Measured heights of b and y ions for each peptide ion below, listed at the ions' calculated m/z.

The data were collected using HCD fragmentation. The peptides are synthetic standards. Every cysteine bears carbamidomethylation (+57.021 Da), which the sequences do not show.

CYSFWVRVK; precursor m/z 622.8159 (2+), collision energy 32
- peak 147.113 6 <y1+>
- peak 246.181 3 <y2+>
- peak 324.101 26 <b2+>
- peak 344.219 1 <y5++>
- peak 402.282 16 <y3+>
- peak 411.133 25 <b3+>
- peak 417.753 2 <y6++>
- peak 461.269 4 <y7++>
- peak 500.229 3 <b7++>
- peak 501.351 22 <y4+>
- peak 542.801 5 <y8++>
- peak 549.763 2 <b8++>
- peak 558.202 1 <b4+>
- peak 687.430 44 <y5+>
- peak 744.281 1 <b5+>
- peak 834.498 31 <y6+>
- peak 843.349 1 <b6+>
- peak 921.531 100 <y7+>
- peak 999.451 4 <b7+>
- peak 1084.594 10 <y8+>
- peak 1098.519 2 <b8+>

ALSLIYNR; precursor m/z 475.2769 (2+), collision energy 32
- peak 175.119 11 <y1+>
- peak 185.128 36 <b2+>
- peak 272.160 14 <b3+>
- peak 283.158 2 <y4++>
- peak 289.162 6 <y2+>
- peak 339.700 1 <y5++>
- peak 383.216 1 <y6++>
- peak 385.245 3 <b4+>
- peak 452.225 48 <y3+>
- peak 498.329 1 <b5+>
- peak 565.309 62 <y4+>
- peak 678.393 23 <y5+>
- peak 765.425 100 <y6+>
- peak 878.509 1 <y7+>

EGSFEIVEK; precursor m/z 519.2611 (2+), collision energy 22
- peak 147.113 39 <y1+>
- peak 187.071 6 <b2+>
- peak 274.103 6 <b3+>
- peak 276.155 60 <y2+>
- peak 375.224 90 <y3+>
- peak 382.713 17 <y6++>
- peak 421.172 1 <b4+>
- peak 426.229 27 <y7++>
- peak 454.740 2 <y8++>
- peak 488.308 100 <y4+>
- peak 550.214 1 <b5+>
- peak 617.350 87 <y5+>
- peak 663.298 2 <b6+>
- peak 762.367 1 <b7+>
- peak 764.419 24 <y6+>
- peak 851.451 18 <y7+>
- peak 891.409 1 <b8+>
- peak 908.472 7 <y8+>

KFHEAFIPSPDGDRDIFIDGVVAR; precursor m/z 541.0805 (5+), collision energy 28
- peak 173.116 6 <y3++>
- peak 175.119 11 <y1+>
- peak 222.650 3 <y4++>
- peak 246.156 25 <y2+>
- peak 308.674 4 <y6++>
- peak 324.176 2 <b8+++>
- peak 345.224 100 <y3+>
- peak 365.216 3 <y7++>
- peak 380.692 10 <b6++>
- peak 413.230 2 <b3+>
- peak 437.235 55 <b7++>
- peak 444.293 11 <y4+>
- peak 485.761 13 <b8++>
- peak 501.314 45 <y5+>
- peak 529.277 29 <b9++>
- peak 548.950 31 <y15+++>
- peak 609.300 18 <b16+++>
- peak 610.311 6 <y17+++>
- peak 616.341 72 <y6+>
- peak 658.323 14 <b17+++>
- peak 716.881 8 <y13++>
- peak 729.425 7 <y7+>
- peak 760.378 19 <b6+>
- peak 774.394 16 <y14++>
- peak 822.921 18 <y15++>
- peak 856.905 3 <b15++>
- peak 873.462 47 <b7+>
- peak 913.447 27 <b16++>
- peak 914.963 4 <y17++>
- peak 986.981 16 <b17++>
- peak 1057.547 8 <b9+>

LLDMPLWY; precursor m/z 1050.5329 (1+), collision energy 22
- peak 227.175 1 <b2+>
- peak 342.202 9 <b3+>
- peak 368.160 13 <y2+>
- peak 473.243 7 <b4+>
- peak 570.296 13 <b5+>
- peak 578.297 100 <y4+>
- peak 683.380 27 <b6+>
- peak 709.338 11 <y5+>
- peak 869.459 54 <b7+>

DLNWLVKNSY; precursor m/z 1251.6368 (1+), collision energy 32
- peak 229.118 16 <b2+>
- peak 343.161 100 <b3+>
- peak 383.156 5 <y3+>
- peak 511.251 52 <y4+>
- peak 529.241 74 <b4+>
- peak 610.320 17 <y5+>
- peak 642.325 29 <b5+>
- peak 723.404 9 <y6+>
- peak 741.393 5 <b6+>
- peak 909.483 5 <y7+>
- peak 983.531 13 <b8+>

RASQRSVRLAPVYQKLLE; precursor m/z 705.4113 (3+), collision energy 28
- peak 148.060 100 <y1+>
- peak 261.145 46 <y2+>
- peak 374.229 10 <y3+>
- peak 471.273 10 <b8++>
- peak 502.324 25 <y4+>
- peak 661.394 27 <b12++>
- peak 742.926 38 <b13++>
- peak 806.955 86 <b14++>
- peak 871.003 73 <b15++>
- peak 927.545 15 <b16++>

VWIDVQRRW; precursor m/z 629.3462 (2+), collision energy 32
- peak 205.097 13 <y1+>
- peak 286.155 65 <b2+>
- peak 361.198 6 <y2+>
- peak 372.717 100 <y5++>
- peak 399.239 4 <b3+>
- peak 430.230 11 <y6++>
- peak 486.772 19 <y7++>
- peak 514.266 7 <b4+>
- peak 517.299 2 <y3+>
- peak 527.301 19 <b8++>
- peak 579.812 23 <y8++>
- peak 613.334 3 <b5+>
- peak 744.426 4 <y5+>
- peak 859.453 6 <y6+>
- peak 897.494 6 <b7+>
- peak 972.537 9 <y7+>

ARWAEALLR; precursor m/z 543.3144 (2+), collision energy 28
- peak 175.119 79 <y1+>
- peak 228.146 30 <b2+>
- peak 288.203 5 <y2+>
- peak 399.716 6 <b7++>
- peak 429.745 6 <y7++>
- peak 472.324 50 <y4+>
- peak 507.796 9 <y8++>
- peak 601.367 20 <y5+>
- peak 614.305 37 <b5+>
- peak 672.404 32 <y6+>
- peak 685.342 20 <b6+>
- peak 798.426 54 <b7+>
- peak 858.483 100 <y7+>
- peak 911.510 75 <b8+>

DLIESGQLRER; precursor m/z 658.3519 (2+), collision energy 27
- peak 175.119 24 <y1+>
- peak 229.118 16 <b2+>
- peak 304.162 6 <y2+>
- peak 342.202 8 <b3+>
- peak 423.233 34 <y7++>
- peak 460.263 3 <y3+>
- peak 471.245 3 <b4+>
- peak 487.754 4 <y8++>
- peak 544.296 7 <y9++>
- peak 573.347 3 <y4+>
- peak 600.838 100 <y10++>
- peak 758.427 3 <y6+>
- peak 845.459 3 <y7+>
- peak 974.501 7 <y8+>
- peak 1012.542 4 <b9+>
- peak 1141.585 16 <b10+>

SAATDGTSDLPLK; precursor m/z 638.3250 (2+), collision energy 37
- peak 147.113 32 <y1+>
- peak 159.076 83 <b2+>
- peak 230.114 30 <b3+>
- peak 260.197 10 <y2+>
- peak 331.161 5 <b4+>
- peak 357.250 100 <y3+>
- peak 470.334 27 <y4+>
- peak 585.361 4 <y5+>
- peak 672.393 12 <y6+>
- peak 773.440 6 <y7+>
- peak 830.462 30 <y8+>
- peak 945.489 23 <y9+>
- peak 1046.536 17 <y10+>
- peak 1117.573 6 <y11+>